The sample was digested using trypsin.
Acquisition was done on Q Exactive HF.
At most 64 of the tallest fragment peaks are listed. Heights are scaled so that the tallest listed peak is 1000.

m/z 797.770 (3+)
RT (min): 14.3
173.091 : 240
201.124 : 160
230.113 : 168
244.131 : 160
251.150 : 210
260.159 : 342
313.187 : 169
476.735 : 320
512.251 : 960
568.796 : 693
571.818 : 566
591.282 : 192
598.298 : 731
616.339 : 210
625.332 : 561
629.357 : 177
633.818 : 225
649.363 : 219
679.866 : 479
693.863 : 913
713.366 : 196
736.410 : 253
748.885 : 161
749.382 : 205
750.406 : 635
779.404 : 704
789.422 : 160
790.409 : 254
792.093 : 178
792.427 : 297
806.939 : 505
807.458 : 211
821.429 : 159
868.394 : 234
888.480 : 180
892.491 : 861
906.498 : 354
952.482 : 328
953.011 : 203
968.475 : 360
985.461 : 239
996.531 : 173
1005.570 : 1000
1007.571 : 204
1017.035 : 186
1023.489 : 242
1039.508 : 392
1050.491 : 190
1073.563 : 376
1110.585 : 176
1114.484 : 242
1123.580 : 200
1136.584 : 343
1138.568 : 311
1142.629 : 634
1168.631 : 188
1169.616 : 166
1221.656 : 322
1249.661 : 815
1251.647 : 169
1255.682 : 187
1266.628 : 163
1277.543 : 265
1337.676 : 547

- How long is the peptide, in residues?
  Peptide length = 22 residues.

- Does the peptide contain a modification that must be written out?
  Modifications to report: none.

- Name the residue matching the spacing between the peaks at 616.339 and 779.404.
  Measured gap 163.065 versus residue mass 163.063: a match to tyrosine (Y).

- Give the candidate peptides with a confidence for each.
  #1 TAAAADRTGHALLHLLYQQNVK: 99%

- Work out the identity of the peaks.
  173.091 -> b2, 244.131 -> b3, 251.150 -> internal LH, 476.735 -> b10^2, 512.251 -> b11^2, 568.796 -> b12^2, 571.818 -> y9^2, 616.339 -> y5, 625.332 -> b13^2, 693.863 -> b14^2, 750.406 -> b15^2, 779.404 -> y6, 792.093 -> precursor-NH3^3, 792.427 -> precursor-NH3^3 M+1, 806.939 -> b16^2, 888.480 -> b17^2, 892.491 -> y7, 1005.570 -> y8, 1023.489 -> b11, 1073.563 -> b20^2, 1136.584 -> b12, 1142.629 -> y9, 1249.661 -> b13

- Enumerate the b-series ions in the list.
  b2, b3, b10, b11, b12, b13, b14, b15, b16, b17 and b20.